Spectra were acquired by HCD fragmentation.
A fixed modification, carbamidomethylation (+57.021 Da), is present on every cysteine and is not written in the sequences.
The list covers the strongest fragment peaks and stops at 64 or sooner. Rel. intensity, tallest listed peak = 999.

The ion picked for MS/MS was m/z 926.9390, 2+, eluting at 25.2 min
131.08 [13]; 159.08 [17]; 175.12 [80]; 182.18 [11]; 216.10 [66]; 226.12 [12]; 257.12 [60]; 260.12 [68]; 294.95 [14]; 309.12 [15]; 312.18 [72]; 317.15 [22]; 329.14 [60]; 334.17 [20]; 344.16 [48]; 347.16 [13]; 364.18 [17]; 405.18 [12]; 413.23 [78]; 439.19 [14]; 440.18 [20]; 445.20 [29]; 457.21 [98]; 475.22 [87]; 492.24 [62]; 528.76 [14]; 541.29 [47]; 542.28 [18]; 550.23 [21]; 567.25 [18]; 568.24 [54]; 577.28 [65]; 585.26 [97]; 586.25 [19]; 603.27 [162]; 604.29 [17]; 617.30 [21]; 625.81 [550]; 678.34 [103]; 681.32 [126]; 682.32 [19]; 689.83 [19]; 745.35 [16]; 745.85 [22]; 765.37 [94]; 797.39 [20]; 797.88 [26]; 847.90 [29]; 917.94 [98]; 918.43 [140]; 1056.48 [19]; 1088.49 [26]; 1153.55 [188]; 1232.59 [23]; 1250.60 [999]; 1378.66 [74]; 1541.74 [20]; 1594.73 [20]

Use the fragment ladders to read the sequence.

The precursor m/z of 926.9390 at charge 2+ translates to a neutral mass of 1851.863 Da.

y series, C-terminal residue first, counted from water plus a proton (19.018):
y1 175.12: +156.10 = R
y2 312.18: +137.06 = H
y3 413.23: +101.05 = T
y4 541.29: +128.06 = Q
y5 678.34: +137.05 = H
y6 765.37: +87.03 = S
y? 1153.55: +388.18 = an unassigned stretch
y? 1250.60: +97.05 = P
y? 1378.66: +128.06 = Q
Intact peptide (MH+) less the final y ion: 474.21 = an unassigned stretch

b-ion ladder, read starting at the N-terminus, from a single proton (1.007):
b2 159.08: +158.07 = possibly A + S, or G + T
b3 260.12: +101.04 = T
b4 347.16: +87.04 = S
b5 475.22: +128.06 = Q
b6 603.27: +128.05 = Q
b8 797.39: +194.12 = a mass that would fit P + P

From b 797.39, y 1153.55 and the neutral mass: 97.06 = P
From b 797.39, y 765.37 and the neutral mass: 291.12 = possibly Q + Y

These steps get as far as [158.07 Da]TSQQPP[291.12 Da]SHQTHR, leaving the gaps open.

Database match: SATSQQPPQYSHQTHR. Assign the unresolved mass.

158.07: SA, 158.069 by calculation
291.12: QY, 291.122 by calculation
Calculated mass 1851.861 Da; observed 1851.863 Da.

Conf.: 99%
Ion assignments: 1250.60 (y_10), 625.81 (y_10++), 1153.55 (y_9), 603.27 (b_6), 918.43 (precursor-NH3++), 681.32 (y_11-NH3++), 678.34 (y_5), 457.21 (b_5-H2O), 917.94 (precursor-H2O++), 585.26 (b_6-H2O), 765.37 (y_6), 475.22 (b_5), 175.12 (y_1), 413.23 (y_3), 1378.66 (y_11), 312.18 (y_2), 260.12 (b_3), 216.10 (int SQ), 577.28 (y_9++), 329.14 (b_4-H2O), 257.12 (int QQ), 344.16 (int SQQ), 541.29 (y_4), 445.20 (int TSQQ), 847.90 (y_14++), 1232.59 (y_10-H2O), 317.15 (int TSQ), 797.39 (b_8), 682.32 (b_7-H2O), 689.83 (y_11++), 586.25 (b_6-NH3), 159.08 (b_2), 745.35 (y_12-NH3++), 347.16 (b_4), 131.08 (a_2), 226.12 (int QP)